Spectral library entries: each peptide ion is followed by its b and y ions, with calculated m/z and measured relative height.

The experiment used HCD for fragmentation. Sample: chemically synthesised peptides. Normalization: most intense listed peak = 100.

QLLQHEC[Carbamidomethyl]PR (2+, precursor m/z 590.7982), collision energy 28
242.150 58 b2
272.172 29 y2
349.656 26 y5^2
355.234 23 b3
432.202 40 y3
470.227 67 y7^2
526.769 8 y8^2
561.245 42 y4
698.304 100 y5
826.362 83 y6
939.447 76 y7

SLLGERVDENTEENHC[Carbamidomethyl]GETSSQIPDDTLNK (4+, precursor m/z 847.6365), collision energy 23
147.113 3 y1
201.123 6 b2
401.701 36 y7^2
458.243 5 y8^2
475.287 3 y4
590.314 4 y5
802.394 100 y7
862.717 3 b23^3
915.478 7 y8
942.413 6 b16^2
958.426 4 y17^2
963.425 7 y25^3
1035.445 13 b18^2
1085.969 10 b19^2
1129.485 10 b20^2
1137.993 5 y20^2
1173.001 9 b21^2
1237.030 33 b22^2
1293.572 15 b23^2

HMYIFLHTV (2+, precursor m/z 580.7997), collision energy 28
110.071 100 immonium H
219.134 5 y2
269.107 21 b2
356.193 7 y3
471.736 16 b7^2
545.254 4 b4
692.323 5 b5
729.429 4 y6
805.407 18 b6

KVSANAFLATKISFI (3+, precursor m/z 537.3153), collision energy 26
132.102 39 y1
228.171 2 b2
250.645 1 b5^2
279.170 16 y2
286.164 11 b6^2
315.203 1 b3
354.718 2 y6^2
359.698 20 b7^2
366.202 2 y3
386.240 2 b4
390.237 4 y7^2
416.240 11 b8^2
446.779 5 y8^2
451.758 3 b9^2
479.286 3 y4
500.283 12 b5
502.282 4 b10^2
520.313 2 y9^2
566.330 1 b11^2
571.320 100 b6
607.381 13 y5
612.853 9 y11^2
622.872 5 b12^2
648.372 17 y12^2
666.388 18 b13^2
708.429 47 y6
718.388 91 b7
739.922 19 b14^2
779.466 78 y7
831.472 26 b8
892.550 31 y8
902.509 6 b9
1003.557 4 b10
1039.619 2 y9

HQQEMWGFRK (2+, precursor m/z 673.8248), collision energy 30
147.113 5 y1
266.125 63 b2
507.304 15 y4
600.772 19 b9^2
605.295 29 y9^2
693.383 9 y5
824.424 20 y6
953.466 30 y7
1081.525 100 y8
1209.583 48 y9

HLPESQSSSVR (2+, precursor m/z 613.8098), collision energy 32
175.119 1 y1
251.150 57 b2
274.187 1 y2
361.219 1 y3
448.251 1 y4
477.246 1 b4
488.738 7 y9^2
535.283 1 y5
545.280 2 y10^2
663.342 1 y6
692.336 1 b6
750.374 5 y7
879.417 2 y8
976.469 100 y9
1089.553 4 y10

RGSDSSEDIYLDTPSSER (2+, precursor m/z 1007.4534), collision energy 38
175.119 44 y1
391.194 4 y3
416.189 64 b4
575.278 22 y5
676.326 100 y6
719.295 6 b7
791.353 5 y7
834.322 69 b8
947.406 6 b9
1110.470 5 b10
1180.584 22 y10
1338.581 47 b12
1598.718 8 y14

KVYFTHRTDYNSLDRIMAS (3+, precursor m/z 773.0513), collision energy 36
106.050 6 y1
177.087 5 y2
228.171 16 b2
308.127 2 y3
391.234 6 b3
538.302 2 b4
574.796 9 b9^2
577.313 41 y5
656.328 3 b10^2
692.340 8 y6
713.349 2 b11^2
771.372 9 y13^2
805.424 8 y7
813.407 2 b13^2
839.902 19 y14^2
870.921 3 b14^2
890.426 30 y15^2
892.456 12 y8
963.960 40 y16^2
1006.499 7 y9
1045.492 100 y17^2
1095.026 37 y18^2
1169.562 20 y10
1284.589 3 y11
1385.637 4 y12

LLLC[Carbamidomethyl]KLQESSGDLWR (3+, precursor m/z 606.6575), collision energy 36
175.119 66 y1
227.175 84 b2
361.198 20 y2
474.282 91 y3
500.290 12 b4
589.309 10 y4
646.331 49 y5
659.841 40 y11^2
733.363 49 y6
739.856 26 y12^2
796.398 14 y13^2
820.395 94 y7
822.427 12 b14^2
949.437 90 y8
1077.496 100 y9
1190.580 100 y10
1318.675 21 y11